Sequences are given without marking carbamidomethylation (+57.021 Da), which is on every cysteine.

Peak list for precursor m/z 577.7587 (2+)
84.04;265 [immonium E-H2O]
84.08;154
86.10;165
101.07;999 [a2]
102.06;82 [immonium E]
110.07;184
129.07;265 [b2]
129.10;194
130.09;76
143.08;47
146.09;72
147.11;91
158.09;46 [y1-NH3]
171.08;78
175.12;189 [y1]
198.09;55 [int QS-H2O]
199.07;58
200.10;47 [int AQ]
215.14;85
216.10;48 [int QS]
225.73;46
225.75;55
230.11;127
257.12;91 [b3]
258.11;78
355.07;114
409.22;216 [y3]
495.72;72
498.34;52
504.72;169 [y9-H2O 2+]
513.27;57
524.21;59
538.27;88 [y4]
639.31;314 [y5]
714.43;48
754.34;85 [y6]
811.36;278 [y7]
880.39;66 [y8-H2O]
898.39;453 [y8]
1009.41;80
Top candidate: GAQSGDTESFR, confident
PTMs: none
Theoretical neutral mass: 1153.5000 Da
Explained intensity: 65%
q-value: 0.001
Source protein: TerD family protein (OGH68_24290, A0ABY6IBB1)
Protein's organism: Streptomyces peucetius
Peptide ends: one end was not made by the enzyme
Residues the ladder does not order: G1-A2, S9-F10

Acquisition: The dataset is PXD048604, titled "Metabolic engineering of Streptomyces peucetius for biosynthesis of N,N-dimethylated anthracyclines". Sample source (organism): Streptomyces peucetius subsp. caesius. Digestion enzyme: trypsin. The instrument in this experiment was Q Exactive HF; ions were fragmented by HCD.